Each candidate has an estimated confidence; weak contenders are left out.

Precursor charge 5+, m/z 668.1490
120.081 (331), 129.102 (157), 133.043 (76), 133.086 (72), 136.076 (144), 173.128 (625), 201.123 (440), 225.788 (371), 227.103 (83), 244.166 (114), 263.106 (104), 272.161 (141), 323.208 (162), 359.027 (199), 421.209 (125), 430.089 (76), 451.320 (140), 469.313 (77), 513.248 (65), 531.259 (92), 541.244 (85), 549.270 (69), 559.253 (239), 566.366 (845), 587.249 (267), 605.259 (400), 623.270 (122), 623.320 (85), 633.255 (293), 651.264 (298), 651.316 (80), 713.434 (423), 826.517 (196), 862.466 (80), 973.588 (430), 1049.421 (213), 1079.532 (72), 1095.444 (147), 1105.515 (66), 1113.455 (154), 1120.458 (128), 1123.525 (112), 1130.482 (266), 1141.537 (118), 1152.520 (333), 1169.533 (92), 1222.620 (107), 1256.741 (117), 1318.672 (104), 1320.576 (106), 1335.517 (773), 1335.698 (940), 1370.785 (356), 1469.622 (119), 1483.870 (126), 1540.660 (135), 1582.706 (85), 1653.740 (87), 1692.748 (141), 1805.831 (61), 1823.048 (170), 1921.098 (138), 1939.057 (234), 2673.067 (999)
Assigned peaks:
mz,ion
120.081,imm(F)
129.102,y1-H2O
133.043,imm(C(cam))
173.128,a2
201.123,b2
244.166,y2
272.161,b3
323.208,int. PPK
421.209,int. PPPE
469.313,y4
566.366,y5
713.434,y6
826.517,y7
973.588,y8
1256.741,y11
1320.576,b12
1370.785,y13
1483.870,y14
1823.048,y17
Top hit: TVAPSTC(cam)SKPMC(cam)PPPELLGGPSVFIFPPKPK 0.90
Precursor mass error: -1.0 ppm | Share of listed intensity explained: 36% | Bonds covered: 13 of 30 | Observed mass: 3335.709 Da | Residues the ladder does not order: T1-V2, P4-C12, P15-L17, P21-V23, P28-K29, P30-K31

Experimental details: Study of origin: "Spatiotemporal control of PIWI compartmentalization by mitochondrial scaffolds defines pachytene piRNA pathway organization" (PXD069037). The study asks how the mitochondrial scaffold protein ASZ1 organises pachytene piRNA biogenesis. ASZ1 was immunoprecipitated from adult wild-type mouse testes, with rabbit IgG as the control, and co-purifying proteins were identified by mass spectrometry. Sample details: organism: Mus musculus; material: testis; genotype: wild type; time: adult; extract: immunoprecipitate. The digesting enzyme was trypsin. Instrument: Q Exactive. These are deconvoluted peaks, so an ion of higher charge, the precursor included, can appear at its 1+ m/z.